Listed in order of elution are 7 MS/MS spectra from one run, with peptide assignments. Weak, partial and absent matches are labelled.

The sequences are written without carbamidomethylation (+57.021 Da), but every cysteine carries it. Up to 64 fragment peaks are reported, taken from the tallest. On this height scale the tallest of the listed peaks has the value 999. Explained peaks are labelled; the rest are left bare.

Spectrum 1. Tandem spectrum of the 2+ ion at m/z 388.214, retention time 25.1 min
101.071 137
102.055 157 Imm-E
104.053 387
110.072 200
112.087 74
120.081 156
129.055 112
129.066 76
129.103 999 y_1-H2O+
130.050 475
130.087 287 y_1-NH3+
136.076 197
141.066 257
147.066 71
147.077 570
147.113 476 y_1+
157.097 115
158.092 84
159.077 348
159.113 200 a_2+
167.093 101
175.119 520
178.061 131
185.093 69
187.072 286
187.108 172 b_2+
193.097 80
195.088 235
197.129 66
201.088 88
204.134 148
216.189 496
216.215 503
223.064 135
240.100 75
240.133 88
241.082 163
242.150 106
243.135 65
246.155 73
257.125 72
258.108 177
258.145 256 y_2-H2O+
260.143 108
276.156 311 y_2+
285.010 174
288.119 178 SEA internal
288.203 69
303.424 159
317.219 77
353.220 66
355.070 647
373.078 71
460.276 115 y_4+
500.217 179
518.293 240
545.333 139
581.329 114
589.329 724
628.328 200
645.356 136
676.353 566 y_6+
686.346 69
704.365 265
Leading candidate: VSEAIEK (80%); else another sequence or form (20%)
Neutral mass: 774.413 Da

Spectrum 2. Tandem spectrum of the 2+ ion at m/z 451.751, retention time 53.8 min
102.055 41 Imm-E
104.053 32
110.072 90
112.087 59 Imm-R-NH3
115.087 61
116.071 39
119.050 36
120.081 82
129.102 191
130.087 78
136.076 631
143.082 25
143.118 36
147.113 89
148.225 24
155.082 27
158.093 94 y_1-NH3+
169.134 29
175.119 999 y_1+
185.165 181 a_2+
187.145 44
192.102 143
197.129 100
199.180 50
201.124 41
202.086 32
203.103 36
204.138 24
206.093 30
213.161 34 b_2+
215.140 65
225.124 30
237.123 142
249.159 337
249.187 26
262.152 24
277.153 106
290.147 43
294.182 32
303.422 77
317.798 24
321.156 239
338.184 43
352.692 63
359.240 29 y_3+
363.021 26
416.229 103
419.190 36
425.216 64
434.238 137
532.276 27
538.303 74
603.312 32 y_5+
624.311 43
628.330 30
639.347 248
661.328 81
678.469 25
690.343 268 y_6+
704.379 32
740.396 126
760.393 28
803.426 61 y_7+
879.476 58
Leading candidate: VLSEDAIR (70%); else another sequence or form (30%)
Neutral mass: 901.487 Da

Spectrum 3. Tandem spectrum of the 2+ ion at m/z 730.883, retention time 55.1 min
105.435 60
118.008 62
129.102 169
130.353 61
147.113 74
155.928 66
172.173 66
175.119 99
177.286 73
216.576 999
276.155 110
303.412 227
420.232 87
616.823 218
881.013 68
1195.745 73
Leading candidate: no reliable match
Neutral mass: 1459.751 Da

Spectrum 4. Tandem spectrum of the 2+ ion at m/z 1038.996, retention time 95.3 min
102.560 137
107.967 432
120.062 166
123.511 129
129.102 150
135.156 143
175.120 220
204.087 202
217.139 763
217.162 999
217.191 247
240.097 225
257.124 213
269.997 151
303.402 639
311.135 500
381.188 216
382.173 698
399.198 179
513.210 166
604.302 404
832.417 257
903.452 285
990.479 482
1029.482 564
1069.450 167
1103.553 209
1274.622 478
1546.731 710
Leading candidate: no peptide assigned
Neutral mass: 2075.977 Da

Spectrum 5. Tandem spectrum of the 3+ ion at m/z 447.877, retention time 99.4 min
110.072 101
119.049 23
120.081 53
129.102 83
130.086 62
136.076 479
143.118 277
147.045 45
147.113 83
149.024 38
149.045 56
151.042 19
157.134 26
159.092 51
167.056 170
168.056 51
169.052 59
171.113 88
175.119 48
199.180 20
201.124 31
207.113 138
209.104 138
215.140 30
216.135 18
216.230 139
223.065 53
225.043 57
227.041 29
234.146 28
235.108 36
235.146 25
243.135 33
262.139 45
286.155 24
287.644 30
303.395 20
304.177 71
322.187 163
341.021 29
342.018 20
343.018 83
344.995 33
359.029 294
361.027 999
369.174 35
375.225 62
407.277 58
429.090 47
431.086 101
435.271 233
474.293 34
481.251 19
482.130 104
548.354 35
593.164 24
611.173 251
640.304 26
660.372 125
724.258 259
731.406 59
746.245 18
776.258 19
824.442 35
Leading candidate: not identified
Neutral mass: 1340.609 Da

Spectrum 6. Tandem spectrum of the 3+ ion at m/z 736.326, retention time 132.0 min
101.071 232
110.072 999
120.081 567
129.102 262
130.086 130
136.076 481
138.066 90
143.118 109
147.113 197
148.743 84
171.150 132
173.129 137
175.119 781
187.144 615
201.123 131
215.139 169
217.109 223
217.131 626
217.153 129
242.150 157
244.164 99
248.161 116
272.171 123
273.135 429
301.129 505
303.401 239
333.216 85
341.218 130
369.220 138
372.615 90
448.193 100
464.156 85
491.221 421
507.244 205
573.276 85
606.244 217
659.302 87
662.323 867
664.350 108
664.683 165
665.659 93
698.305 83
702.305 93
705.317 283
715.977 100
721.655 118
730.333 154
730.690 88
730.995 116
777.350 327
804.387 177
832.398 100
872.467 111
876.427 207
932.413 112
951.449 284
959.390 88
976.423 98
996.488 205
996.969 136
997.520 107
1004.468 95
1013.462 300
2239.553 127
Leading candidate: no reliable match
Neutral mass: 2205.956 Da

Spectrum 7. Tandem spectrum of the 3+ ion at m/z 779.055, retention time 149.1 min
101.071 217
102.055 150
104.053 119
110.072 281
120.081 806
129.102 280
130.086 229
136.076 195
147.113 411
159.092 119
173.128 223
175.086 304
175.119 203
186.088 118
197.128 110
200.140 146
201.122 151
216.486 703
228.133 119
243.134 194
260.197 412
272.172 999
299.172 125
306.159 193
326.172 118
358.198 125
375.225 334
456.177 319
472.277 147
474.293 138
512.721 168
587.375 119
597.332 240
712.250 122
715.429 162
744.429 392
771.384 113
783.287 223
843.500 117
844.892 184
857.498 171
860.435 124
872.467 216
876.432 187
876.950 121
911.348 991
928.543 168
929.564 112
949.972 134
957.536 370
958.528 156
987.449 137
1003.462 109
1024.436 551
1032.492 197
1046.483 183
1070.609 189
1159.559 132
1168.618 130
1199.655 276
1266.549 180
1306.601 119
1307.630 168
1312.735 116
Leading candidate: not identified
Neutral mass: 2334.143 Da

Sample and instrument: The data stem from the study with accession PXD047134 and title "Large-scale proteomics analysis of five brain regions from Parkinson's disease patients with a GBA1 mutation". Species of origin: Homo sapiens. Proteins were digested with trypsin. Spectra were acquired by HCD fragmentation; the instrument was Q Exactive HF.